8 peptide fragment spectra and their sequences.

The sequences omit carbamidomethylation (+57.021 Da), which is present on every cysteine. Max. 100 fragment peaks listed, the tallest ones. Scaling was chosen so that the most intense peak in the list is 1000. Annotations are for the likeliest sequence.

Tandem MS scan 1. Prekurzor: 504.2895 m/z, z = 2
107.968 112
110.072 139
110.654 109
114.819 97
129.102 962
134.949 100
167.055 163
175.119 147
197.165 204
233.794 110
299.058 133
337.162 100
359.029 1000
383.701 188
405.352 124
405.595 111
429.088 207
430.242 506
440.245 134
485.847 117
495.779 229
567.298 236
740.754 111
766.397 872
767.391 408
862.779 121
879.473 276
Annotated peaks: 110.072 -> H immonium, 175.119 -> y1, 337.162 -> AQH internal, 383.701 -> y7 2+, 430.242 -> y4, 440.245 -> y8 2+, 495.779 -> prec-NH3 2+, 567.298 -> y5, 766.397 -> y7, 879.473 -> y8
Candidate: KIAQHPGTR
Match probability: 0.98

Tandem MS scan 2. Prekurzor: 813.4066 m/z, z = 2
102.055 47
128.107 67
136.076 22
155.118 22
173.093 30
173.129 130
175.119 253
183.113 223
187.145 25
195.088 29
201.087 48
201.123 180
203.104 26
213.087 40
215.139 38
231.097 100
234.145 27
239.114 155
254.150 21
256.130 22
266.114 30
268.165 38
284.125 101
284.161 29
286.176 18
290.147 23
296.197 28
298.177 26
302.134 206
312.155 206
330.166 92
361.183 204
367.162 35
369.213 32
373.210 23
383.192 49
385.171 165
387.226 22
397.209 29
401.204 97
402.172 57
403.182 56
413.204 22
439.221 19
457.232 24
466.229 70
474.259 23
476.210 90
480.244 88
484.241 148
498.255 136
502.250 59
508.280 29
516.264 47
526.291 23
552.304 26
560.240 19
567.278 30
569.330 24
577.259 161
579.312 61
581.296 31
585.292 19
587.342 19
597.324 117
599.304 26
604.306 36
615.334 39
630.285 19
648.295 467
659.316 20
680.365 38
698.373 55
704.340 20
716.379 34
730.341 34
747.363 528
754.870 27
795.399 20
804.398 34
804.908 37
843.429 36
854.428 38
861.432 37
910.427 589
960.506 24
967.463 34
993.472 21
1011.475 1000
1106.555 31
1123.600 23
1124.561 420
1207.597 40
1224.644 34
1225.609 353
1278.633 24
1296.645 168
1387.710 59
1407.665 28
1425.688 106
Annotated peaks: 102.055 -> E immonium, 136.076 -> Y immonium, 173.093 -> AT internal, 173.129 -> a2, 175.119 -> y1, 183.113 -> b2-H2O, 187.145 -> TL-CO internal, 201.087 -> EA internal, 201.123 -> b2, 203.104 -> TE-CO internal, 213.087 -> TE-H2O internal, 215.139 -> TL internal, 231.097 -> TE internal, 268.165 -> ATL-H2O internal, 284.125 -> TEA-H2O internal, 286.176 -> ATL internal, 290.147 -> y2, 302.134 -> TEA internal, 312.155 -> b3-H2O, 330.166 -> b3, 361.183 -> y3, 373.210 -> a4, 383.192 -> b4-H2O, 387.226 -> ATLT internal, 401.204 -> b4, 403.182 -> TEAT internal, 474.259 -> a5, 476.210 -> y4, 484.241 -> b5-H2O, 502.250 -> b5, 577.259 -> y5, 587.342 -> a6, 597.324 -> b6-H2O, 604.306 -> y11-H2O 2+, 615.334 -> b6, 630.285 -> y6-H2O, 648.295 -> y6, 698.373 -> b7-H2O, 704.340 -> y13-H2O 2+, 716.379 -> b7, 730.341 -> y7-NH3, 747.363 -> y7, 754.870 -> y14-H2O 2+, 804.398 -> prec-H2O 2+, 861.432 -> b8-H2O, 910.427 -> y8, 960.506 -> b9-H2O, 993.472 -> y9-H2O, 1011.475 -> y9, 1106.555 -> y10-H2O, 1124.561 -> y10, 1207.597 -> y11-H2O, 1225.609 -> y11, 1278.633 -> y12-H2O, 1296.645 -> y12, 1407.665 -> y13-H2O, 1425.688 -> y13
Candidate: VTEATLTYVATDADR
Match probability: 0.99

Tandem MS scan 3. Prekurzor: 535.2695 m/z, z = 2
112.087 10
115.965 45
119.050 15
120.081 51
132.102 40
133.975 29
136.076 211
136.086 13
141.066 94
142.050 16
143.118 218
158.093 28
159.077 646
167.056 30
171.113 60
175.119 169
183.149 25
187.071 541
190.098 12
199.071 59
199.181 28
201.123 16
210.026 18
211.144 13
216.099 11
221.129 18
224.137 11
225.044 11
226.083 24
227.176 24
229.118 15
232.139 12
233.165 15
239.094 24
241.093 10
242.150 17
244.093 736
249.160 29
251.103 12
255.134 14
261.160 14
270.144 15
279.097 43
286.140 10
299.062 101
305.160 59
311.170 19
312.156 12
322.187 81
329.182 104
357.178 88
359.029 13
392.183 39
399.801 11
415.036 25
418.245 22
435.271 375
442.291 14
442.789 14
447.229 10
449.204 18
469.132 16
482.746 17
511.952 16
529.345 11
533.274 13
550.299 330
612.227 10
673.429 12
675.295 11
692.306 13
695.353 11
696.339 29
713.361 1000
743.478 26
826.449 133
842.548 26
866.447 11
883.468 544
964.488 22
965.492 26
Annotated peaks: 112.087 -> R-NH3 immonium, 120.081 -> F immonium, 136.076 -> Y immonium, 143.118 -> GL-CO internal, 158.093 -> y1-NH3, 159.077 -> a2, 171.113 -> GL internal, 175.119 -> y1, 187.071 -> b2, 201.123 -> DL-CO internal, 216.099 -> a3, 226.083 -> b3-H2O, 229.118 -> DL internal, 233.165 -> LF-CO internal, 242.150 -> AGL internal, 244.093 -> b3, 251.103 -> YD-CO internal, 261.160 -> LF internal, 279.097 -> YD internal, 305.160 -> y2-NH3, 322.187 -> y2, 329.182 -> a4, 357.178 -> b4, 392.183 -> LYD internal, 418.245 -> y3-NH3, 435.271 -> y3, 449.204 -> GLYD internal, 533.274 -> y4-NH3, 550.299 -> y4, 695.353 -> y5-H2O, 696.339 -> y5-NH3, 713.361 -> y5, 826.449 -> y6, 866.447 -> y7-NH3, 883.468 -> y7
Candidate: DAGLYDLFR
Match probability: 0.99

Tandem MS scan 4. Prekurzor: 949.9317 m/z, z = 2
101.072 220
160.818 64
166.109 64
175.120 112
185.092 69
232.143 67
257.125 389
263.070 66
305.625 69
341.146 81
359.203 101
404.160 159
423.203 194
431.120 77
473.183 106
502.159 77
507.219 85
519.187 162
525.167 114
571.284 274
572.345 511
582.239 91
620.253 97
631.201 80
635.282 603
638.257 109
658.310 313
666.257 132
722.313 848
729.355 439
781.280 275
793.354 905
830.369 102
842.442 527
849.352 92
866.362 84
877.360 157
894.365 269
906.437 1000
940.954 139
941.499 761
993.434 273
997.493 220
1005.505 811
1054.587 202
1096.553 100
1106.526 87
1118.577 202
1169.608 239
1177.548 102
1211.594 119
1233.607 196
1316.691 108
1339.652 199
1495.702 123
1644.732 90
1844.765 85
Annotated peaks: 101.072 -> a2, 175.120 -> y1, 185.092 -> SP internal, 257.125 -> b3, 263.070 -> M(+15.99)D internal, 359.203 -> y3-CH4SO, 404.160 -> b4, 423.203 -> y3, 502.159 -> b5-NH3, 519.187 -> b5, 525.167 -> M(+15.99)DFD internal, 571.284 -> y5-CH4SO, 635.282 -> y5, 638.257 -> a6, 666.257 -> b6, 722.313 -> y6, 729.355 -> y7-CH4SO, 781.280 -> b7, 793.354 -> y7, 830.369 -> b8-CH4SO, 842.442 -> y8-CH4SO, 894.365 -> b8, 906.437 -> y8, 941.499 -> y9-CH4SO, 993.434 -> b9, 1005.505 -> y9, 1054.587 -> y10-CH4SO, 1106.526 -> b10, 1118.577 -> y10, 1177.548 -> b11, 1233.607 -> y11, 1316.691 -> y12-CH4SO, 1495.702 -> y13
Candidate: AGQM(+15.99)DFDIVIASPDTM(+15.99)R
Match probability: 0.99

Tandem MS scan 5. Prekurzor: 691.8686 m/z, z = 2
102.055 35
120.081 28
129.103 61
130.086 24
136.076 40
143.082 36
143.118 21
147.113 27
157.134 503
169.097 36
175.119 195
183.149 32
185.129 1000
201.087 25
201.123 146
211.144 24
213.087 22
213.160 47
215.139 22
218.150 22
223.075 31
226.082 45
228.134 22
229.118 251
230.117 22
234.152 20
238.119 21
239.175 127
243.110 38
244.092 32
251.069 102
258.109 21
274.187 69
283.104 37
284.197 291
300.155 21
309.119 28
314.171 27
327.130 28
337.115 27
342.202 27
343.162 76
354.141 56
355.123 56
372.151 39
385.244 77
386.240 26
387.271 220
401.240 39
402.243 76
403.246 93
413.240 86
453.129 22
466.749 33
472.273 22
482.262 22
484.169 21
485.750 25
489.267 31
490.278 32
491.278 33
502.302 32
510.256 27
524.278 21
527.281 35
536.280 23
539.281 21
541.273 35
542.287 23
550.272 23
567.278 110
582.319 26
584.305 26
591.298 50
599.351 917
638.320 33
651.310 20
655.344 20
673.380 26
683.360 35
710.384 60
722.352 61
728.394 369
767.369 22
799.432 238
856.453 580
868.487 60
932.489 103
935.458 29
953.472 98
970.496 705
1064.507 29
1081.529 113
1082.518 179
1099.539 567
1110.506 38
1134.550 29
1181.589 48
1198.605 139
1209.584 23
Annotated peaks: 102.055 -> E immonium, 157.134 -> a2, 175.119 -> y1, 185.129 -> b2, 201.087 -> AE internal, 201.123 -> VE-CO internal, 213.087 -> PD internal, 213.160 -> LV internal, 226.082 -> EN-H2O internal, 229.118 -> VE internal, 243.110 -> NGA internal, 244.092 -> EN internal, 258.109 -> GAE internal, 274.187 -> y2, 284.197 -> b3, 342.202 -> LVE internal, 343.162 -> VEN internal, 372.151 -> ENGA internal, 385.244 -> a4, 387.271 -> y3, 413.240 -> b4, 485.750 -> y9 2+, 502.302 -> y4, 510.256 -> b5-NH3, 527.281 -> b5, 541.273 -> y10-H2O 2+, 550.272 -> y10 2+, 567.278 -> b6-NH3, 582.319 -> y5-NH3, 584.305 -> b6, 591.298 -> y11-NH3 2+, 599.351 -> y5, 638.320 -> b7-NH3, 655.344 -> b7, 683.360 -> prec-NH3 2+, 710.384 -> y6-H2O, 728.394 -> y6, 799.432 -> y7, 856.453 -> y8, 953.472 -> y9-NH3, 970.496 -> y9, 1081.529 -> y10-H2O, 1082.518 -> y10-NH3, 1099.539 -> y10, 1181.589 -> y11-NH3, 1198.605 -> y11
Candidate: ALVENGAEPDLVR
Match probability: 0.99

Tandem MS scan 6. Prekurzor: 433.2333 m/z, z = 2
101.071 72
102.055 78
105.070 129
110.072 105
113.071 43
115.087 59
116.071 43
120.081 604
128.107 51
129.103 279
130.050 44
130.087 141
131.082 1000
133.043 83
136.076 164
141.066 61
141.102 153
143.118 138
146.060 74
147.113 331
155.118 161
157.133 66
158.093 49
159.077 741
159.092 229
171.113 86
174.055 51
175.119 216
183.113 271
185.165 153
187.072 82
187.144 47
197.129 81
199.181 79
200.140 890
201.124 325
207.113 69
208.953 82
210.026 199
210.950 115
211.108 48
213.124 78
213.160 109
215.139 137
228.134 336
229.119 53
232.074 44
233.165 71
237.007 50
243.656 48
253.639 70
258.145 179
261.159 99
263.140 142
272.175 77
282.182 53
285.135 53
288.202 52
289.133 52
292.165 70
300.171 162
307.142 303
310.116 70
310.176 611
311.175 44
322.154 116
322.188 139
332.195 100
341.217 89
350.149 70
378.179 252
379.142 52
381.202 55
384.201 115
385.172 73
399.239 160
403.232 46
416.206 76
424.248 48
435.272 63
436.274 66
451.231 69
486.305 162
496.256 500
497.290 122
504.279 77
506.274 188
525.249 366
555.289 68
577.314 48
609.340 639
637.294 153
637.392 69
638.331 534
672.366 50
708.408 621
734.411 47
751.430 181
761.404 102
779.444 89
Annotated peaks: 120.081 -> F immonium, 129.103 -> y1-H2O, 130.087 -> y1-NH3, 133.043 -> C(cam) immonium, 147.113 -> y1, 200.140 -> a2, 211.108 -> b2-NH3, 228.134 -> b2, 289.133 -> y2-H2O, 307.142 -> y2, 332.195 -> LFA internal, 341.217 -> b3, 378.179 -> y3, 379.142 -> FAC internal, 525.249 -> y4, 638.331 -> y5
Candidate: NLLFACK
Match probability: 0.99

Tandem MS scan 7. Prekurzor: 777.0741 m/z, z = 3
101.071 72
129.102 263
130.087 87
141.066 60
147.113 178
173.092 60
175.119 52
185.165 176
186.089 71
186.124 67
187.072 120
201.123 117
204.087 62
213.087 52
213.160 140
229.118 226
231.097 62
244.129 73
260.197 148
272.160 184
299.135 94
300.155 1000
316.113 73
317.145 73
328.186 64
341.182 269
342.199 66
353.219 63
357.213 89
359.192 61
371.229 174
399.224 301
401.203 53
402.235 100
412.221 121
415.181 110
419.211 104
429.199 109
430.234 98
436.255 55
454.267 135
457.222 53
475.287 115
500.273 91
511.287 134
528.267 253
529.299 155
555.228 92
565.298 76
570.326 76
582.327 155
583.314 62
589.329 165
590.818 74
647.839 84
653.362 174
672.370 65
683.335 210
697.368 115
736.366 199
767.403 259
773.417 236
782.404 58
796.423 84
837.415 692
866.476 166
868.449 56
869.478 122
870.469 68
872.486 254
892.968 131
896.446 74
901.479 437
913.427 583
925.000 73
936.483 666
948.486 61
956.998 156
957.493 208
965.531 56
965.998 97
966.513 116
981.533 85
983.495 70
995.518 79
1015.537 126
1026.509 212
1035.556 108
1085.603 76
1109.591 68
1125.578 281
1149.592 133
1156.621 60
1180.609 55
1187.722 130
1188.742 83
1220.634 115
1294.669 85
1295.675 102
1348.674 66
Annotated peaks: 101.071 -> Q immonium, 129.102 -> y1-H2O, 130.087 -> y1-NH3, 147.113 -> y1, 185.165 -> IV-CO internal, 186.089 -> AN internal, 187.072 -> b2, 201.123 -> VT internal, 213.087 -> PD internal, 213.160 -> IV internal, 229.118 -> DI internal, 244.129 -> DK internal, 260.197 -> y2, 272.160 -> a3, 300.155 -> b3, 328.186 -> DIV internal, 341.182 -> PDK internal, 357.213 -> DKI internal, 371.229 -> y3-NH3, 399.224 -> b4, 419.211 -> y7 2+, 454.267 -> PDKI internal, 475.287 -> y4, 500.273 -> a5, 528.267 -> b5, 582.327 -> PDKIQ internal, 589.329 -> y5, 590.818 -> b11 2+, 647.839 -> b12 2+, 653.362 -> PDKIQA internal, 672.370 -> y6-CH4SO, 697.368 -> b13 2+, 736.366 -> y6, 773.417 -> y7-CH4SO, 837.415 -> y7, 868.449 -> b8, 869.478 -> y16-CH4SO 2+, 872.486 -> y8-CH4SO, 892.968 -> y16-NH3 2+, 901.479 -> y16 2+, 936.483 -> y8, 956.998 -> y17-H2O 2+, 957.493 -> y17-NH3 2+, 965.998 -> y17 2+, 981.533 -> b9, 1015.537 -> y18 2+, 1026.509 -> b19-H2O 2+, 1035.556 -> y9, 1085.603 -> y10-CH4SO, 1109.591 -> b10, 1149.592 -> y10, 1180.609 -> b11, 1220.634 -> y11, 1294.669 -> b12, 1295.675 -> b12 M+1, 1348.674 -> y12
Candidate: ADIVEPDKIQANVVTM(+15.99)NSQIK
Match probability: 0.99

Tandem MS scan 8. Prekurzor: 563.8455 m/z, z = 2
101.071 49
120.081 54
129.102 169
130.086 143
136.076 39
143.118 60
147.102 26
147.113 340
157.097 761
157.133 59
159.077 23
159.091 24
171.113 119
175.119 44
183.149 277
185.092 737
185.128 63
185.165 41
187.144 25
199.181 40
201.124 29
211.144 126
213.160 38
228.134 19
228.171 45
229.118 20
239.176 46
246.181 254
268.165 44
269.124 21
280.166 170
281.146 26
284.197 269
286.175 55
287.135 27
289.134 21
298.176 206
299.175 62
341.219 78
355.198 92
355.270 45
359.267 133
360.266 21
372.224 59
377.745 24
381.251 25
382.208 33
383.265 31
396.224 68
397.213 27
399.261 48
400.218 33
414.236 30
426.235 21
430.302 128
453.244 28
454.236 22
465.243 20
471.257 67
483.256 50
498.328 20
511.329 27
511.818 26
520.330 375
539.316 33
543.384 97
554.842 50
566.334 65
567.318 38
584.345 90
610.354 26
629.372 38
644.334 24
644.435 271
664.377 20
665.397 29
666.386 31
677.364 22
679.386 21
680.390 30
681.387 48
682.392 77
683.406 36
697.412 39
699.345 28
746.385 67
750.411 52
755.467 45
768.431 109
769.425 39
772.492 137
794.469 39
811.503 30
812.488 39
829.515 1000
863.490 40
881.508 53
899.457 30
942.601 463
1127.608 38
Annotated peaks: 101.071 -> Q immonium, 129.102 -> y1-H2O, 130.086 -> y1-NH3, 143.118 -> LG-CO internal, 147.113 -> y1, 157.097 -> a2, 157.133 -> LA-CO internal, 171.113 -> LG internal, 183.149 -> PL-CO internal, 185.092 -> b2, 185.128 -> LA internal, 185.165 -> IV-CO internal, 211.144 -> PL internal, 213.160 -> IV internal, 228.171 -> y2-H2O, 246.181 -> y2, 268.165 -> PLG internal, 269.124 -> GQT-H2O internal, 280.166 -> b3-H2O, 284.197 -> AIV internal, 286.175 -> TLA internal, 287.135 -> GQT internal, 298.176 -> b3, 355.198 -> b4, 359.267 -> y3, 377.745 -> y7-H2O 2+, 396.224 -> PLGQ internal, 399.261 -> TLAI internal, 400.218 -> LGQT internal, 414.236 -> QTLA internal, 430.302 -> y4, 465.243 -> b5-H2O, 483.256 -> b5, 511.329 -> y10-H2O 2+, 511.818 -> y10-NH3 2+, 520.330 -> y10 2+, 543.384 -> y5, 554.842 -> prec-H2O 2+, 610.354 -> PLGQTL internal, 644.435 -> y6, 750.411 -> b8-H2O, 755.467 -> y7-NH3, 768.431 -> b8, 772.492 -> y7, 811.503 -> y8-H2O, 812.488 -> y8-NH3, 829.515 -> y8, 881.508 -> b9, 942.601 -> y9
Candidate: SPLGQTLAIVK
Match probability: 0.99

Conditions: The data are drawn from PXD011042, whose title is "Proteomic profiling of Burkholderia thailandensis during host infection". Organisms in this study: Homo sapiens and Burkholderia thailandensis. Click reaction with biotin-alkyne and streptavidin enrichment; short SDS-PAGE lane cut into 10 bands, in-gel trypsin digestion; nanoLC C18 coupled to Q Exactive, data-dependent top-15, label-free spectral counting. Proteolysis was carried out with trypsin. Note that the instrument was Q Exactive.